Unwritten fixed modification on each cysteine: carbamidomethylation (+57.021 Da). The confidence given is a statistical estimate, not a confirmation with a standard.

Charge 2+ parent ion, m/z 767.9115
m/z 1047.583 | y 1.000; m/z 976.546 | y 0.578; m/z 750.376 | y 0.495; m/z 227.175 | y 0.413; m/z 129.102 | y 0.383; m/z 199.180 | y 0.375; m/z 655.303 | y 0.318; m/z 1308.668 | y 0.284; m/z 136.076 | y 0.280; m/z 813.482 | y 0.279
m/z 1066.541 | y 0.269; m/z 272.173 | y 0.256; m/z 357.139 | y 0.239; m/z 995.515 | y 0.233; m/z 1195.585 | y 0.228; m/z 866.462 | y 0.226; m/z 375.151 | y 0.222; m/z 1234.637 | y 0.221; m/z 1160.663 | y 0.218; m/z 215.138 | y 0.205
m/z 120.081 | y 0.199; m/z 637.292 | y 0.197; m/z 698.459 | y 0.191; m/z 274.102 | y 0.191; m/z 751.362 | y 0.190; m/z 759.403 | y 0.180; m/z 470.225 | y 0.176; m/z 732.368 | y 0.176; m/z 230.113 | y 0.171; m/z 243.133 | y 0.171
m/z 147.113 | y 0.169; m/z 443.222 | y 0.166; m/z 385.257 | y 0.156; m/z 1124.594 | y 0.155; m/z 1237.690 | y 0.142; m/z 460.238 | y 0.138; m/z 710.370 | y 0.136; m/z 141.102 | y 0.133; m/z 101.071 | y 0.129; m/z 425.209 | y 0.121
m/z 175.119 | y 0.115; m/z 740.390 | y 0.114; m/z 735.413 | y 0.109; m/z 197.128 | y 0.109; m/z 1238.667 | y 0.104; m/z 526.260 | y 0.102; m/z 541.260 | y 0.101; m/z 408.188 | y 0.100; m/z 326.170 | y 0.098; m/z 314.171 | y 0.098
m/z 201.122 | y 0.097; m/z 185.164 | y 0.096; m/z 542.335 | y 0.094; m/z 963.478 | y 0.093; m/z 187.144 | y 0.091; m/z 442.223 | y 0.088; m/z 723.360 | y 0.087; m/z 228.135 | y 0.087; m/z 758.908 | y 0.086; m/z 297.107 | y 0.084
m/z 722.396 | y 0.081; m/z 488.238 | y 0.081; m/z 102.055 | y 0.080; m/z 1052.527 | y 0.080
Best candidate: TGDTIAYDTLVLPR
P(correct): 99%
Mods: none | Chemical formula: C68H111N17O23 | Theoretical neutral mass: 1533.8039 Da | Error: +3.0 ppm | Share of listed intensity explained: 37% | Order taken from the database: T1-D3, T9-V11
Fragment annotation: Y immonium (136.08); y1 (175.12); y2 (272.17); b3 (274.10); b4-H2O (357.14); b4 (375.15); y3 (385.26); a5 (460.24); b5-H2O (470.23); b5 (488.24); b6-H2O (541.26); y6 (698.46); p-H2O^2 (758.91); p-NH3^2 (759.40); y7 (813.48); y8 (976.55); y9 (1047.58); y10 (1160.66)

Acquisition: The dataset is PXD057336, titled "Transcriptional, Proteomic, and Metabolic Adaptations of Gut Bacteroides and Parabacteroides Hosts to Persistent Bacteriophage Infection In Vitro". The sample was digested using trypsin. The instrument in this experiment was Orbitrap Exploris 480; ions were fragmented by HCD.